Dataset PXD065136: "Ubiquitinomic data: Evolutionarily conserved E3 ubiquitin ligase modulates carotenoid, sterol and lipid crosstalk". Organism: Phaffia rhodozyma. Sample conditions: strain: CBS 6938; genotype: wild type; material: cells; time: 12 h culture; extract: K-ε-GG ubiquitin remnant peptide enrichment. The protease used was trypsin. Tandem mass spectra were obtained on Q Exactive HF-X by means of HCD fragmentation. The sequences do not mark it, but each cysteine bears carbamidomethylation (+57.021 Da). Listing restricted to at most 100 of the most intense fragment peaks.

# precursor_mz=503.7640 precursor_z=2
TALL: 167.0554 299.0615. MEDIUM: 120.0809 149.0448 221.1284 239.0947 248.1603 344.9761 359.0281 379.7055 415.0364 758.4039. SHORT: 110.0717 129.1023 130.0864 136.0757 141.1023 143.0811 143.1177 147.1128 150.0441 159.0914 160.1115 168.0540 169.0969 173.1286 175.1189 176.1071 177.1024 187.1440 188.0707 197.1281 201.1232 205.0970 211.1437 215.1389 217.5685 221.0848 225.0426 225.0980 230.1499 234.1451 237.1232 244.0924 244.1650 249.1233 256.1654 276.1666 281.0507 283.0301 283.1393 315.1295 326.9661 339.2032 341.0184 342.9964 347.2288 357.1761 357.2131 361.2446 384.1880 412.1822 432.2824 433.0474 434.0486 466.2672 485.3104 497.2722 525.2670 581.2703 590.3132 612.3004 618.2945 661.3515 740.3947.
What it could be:
1. TFPANEISK, probability 99%
PTMs: none
Molecular formula: C45H71N11O15
Precursor error: +0.3 ppm
Matched intensity: 30%
Cleavages seen: 6 of 8
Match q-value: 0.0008
Taxon: Phaffia rhodozyma
Explained peaks:
- 147.1128: y1
- 234.1451: y2
- 347.2288: y3
- 590.3132: y5
- 661.3515: y6
- 758.4039: y7
- 379.7055: y7(2+)
- 249.1233: b2
- 129.1023: y1-H2O
- 130.0864: y1-NH3
- 740.3947: y7-H2O
- 221.1284: a2
- 283.1393: internal-PAN
- 315.1295: internal-ANE
- 357.1761: internal-NEI
- 412.1822: internal-PANE
- 525.2670: internal-PANEI
- 612.3004: internal-PANEIS
- 120.0809: Imm-F